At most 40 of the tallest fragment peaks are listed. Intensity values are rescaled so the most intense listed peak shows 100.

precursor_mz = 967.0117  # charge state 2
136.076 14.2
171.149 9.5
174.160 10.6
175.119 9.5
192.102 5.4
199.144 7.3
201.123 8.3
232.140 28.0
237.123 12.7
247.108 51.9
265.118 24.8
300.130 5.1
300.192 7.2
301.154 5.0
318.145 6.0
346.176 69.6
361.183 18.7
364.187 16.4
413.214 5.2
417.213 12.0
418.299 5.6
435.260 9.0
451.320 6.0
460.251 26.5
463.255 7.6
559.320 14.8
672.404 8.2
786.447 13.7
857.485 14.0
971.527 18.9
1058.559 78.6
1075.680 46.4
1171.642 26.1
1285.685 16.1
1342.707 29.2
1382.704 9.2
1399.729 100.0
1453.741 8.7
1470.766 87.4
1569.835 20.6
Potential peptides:
1) YTVVAGGNISNANLVVEGR, probability 0.99
Formula: C83H137N25O28 | Intensity explained: 89% | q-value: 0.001 | Protein: Titin (TTN, A0A9F5I8Y1) | Neutral mass: 1932.009 Da | Stretches of unproven order: Y1-T2
Explained peaks:
* 136.076 = imm. Y
* 171.149 = internal VV-28
* 175.119 = y1
* 199.144 = internal VV
* 201.123 = internal TV
* 232.140 = y2
* 237.123 = a2
* 247.108 = b2-18
* 265.118 = b2
* 300.130 = internal NAN
* 300.192 = internal TVV
* 346.176 = b3-18
* 361.183 = y3
* 364.187 = b3
* 413.214 = internal NANL
* 435.260 = a4
* 460.251 = y4
* 463.255 = b4
* 559.320 = y5
* 672.404 = y6
* 786.447 = y7
* 857.485 = y8
* 971.527 = y9
* 1058.559 = y10
* 1171.642 = y11
* 1285.685 = y12
* 1342.707 = y13
* 1382.704 = y14-17
* 1399.729 = y14
* 1453.741 = y15-17
* 1470.766 = y15
* 1569.835 = y16

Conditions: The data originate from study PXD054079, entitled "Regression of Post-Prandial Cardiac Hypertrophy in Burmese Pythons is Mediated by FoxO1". The sample was taken from Python bivittatus. The sample: material: heart ventricle tissue; mixed: pooled feeding timepoints (TMT multiplex). The protease here was trypsin. Spectra from Q Exactive HF-X. Note that fragments of known charge are reported as if singly charged.